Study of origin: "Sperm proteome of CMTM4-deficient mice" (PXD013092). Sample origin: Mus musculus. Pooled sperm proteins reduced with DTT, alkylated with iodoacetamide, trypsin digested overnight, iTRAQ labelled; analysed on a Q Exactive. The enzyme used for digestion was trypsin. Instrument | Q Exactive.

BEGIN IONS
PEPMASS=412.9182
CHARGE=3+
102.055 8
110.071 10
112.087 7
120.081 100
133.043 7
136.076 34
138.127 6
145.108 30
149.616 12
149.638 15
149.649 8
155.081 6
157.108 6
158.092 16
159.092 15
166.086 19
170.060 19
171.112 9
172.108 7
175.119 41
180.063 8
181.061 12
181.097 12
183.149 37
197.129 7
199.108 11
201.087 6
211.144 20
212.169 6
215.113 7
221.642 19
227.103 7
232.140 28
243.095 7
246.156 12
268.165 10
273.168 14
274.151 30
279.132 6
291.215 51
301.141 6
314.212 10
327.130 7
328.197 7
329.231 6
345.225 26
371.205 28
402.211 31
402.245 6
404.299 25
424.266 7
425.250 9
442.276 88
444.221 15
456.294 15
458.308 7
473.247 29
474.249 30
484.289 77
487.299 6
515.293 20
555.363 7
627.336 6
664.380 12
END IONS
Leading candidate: [iTRAQ4plex]-EPLPTLPLGR
Match confidence: 99%
Also possible: nothing close
Modifications: an iTRAQ 4-plex tag on the N-terminus | Elemental formula: C54[13C]3H97N14[15N]O15 | Matched intensity: 42% | Bonds covered: 8 of 9 | From protein: Serine protease HTRA2, mitochondrial (Htra2, Q9JIY5) | Location: 238-247 | Organism: Mus musculus | Neutral mass: 1235.733 Da | Residues whose order the peaks leave open: P4-T5
Ions assigned:
175.119: y1
232.140: y2
345.225: y3
442.276: y4
221.642: y4++
555.363: y5
274.151: b1
371.205: b2
484.289: b3
157.108: y1-H2O
158.092: y1-NH3
215.113: y2-NH3
328.197: y3-NH3
424.266: y4-H2O
425.250: y4-NH3
664.380: b5-H2O
246.156: a1
456.294: a3
268.165: PLG internal
102.055: Imm-E
112.087: Imm-R-NH3
145.108: cleaved tag